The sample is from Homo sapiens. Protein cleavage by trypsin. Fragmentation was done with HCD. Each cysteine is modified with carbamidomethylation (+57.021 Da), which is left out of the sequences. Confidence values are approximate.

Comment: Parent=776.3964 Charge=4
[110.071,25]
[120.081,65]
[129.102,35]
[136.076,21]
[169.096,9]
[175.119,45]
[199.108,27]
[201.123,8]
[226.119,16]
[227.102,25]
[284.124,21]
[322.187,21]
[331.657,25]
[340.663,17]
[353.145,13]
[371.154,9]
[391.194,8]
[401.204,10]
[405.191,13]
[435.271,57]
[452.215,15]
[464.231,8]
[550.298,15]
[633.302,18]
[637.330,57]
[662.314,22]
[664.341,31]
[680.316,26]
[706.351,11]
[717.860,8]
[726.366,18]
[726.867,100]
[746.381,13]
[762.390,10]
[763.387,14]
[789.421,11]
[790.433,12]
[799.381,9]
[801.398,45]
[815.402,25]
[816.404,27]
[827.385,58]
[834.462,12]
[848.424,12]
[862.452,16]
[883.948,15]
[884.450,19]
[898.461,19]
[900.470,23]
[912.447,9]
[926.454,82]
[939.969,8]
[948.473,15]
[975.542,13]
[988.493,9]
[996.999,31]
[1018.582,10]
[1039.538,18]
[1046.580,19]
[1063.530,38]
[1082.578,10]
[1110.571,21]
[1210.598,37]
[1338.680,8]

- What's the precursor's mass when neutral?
  3101.556 Da, i.e. (m/z − 1.00728) × 4.

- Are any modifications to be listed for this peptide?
  Yes, oxidation on M3.

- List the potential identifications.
  RFM[Oxidation]QTFVLAPEGSVANKFYVHNDIFR
Posterior probability: 0.99

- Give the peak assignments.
  175.119: y1+
322.187: y2+
435.271: y3+
550.298: y4+
664.341: y5+
801.398: y6+
401.204: y6++
900.470: y7+
1063.530: y8+
1210.598: y9+
726.867: y11++
762.390: y12++
883.948: y15++
948.473: y16++
996.999: y17++
680.316: b5+
340.663: b5++
827.385: b6+
926.454: b7+
1039.538: b8+
1110.571: b9+
717.860: y11-H2O++
988.493: y17-NH3++
331.657: b5-H2O++
763.387: b6-CH4SO+
405.191: b6-H2O++
862.452: b7-CH4SO+
975.542: b8-CH4SO+
1046.580: b9-CH4SO+
898.461: a7+
1082.578: a9+
169.096: int(AP)
199.108: int(PE-CO)
227.102: int(PE)
284.124: int(PEG)
371.154: int(PEGS)
110.071: H immonium
120.081: F immonium
136.076: Y immonium
884.450: y15++ isotope

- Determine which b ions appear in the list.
  b5, b6, b7, b8 and b9.

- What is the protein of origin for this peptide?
  Ras GTPase-activating protein-binding protein 1 (G3BP1, Q13283), residues 107 to 132.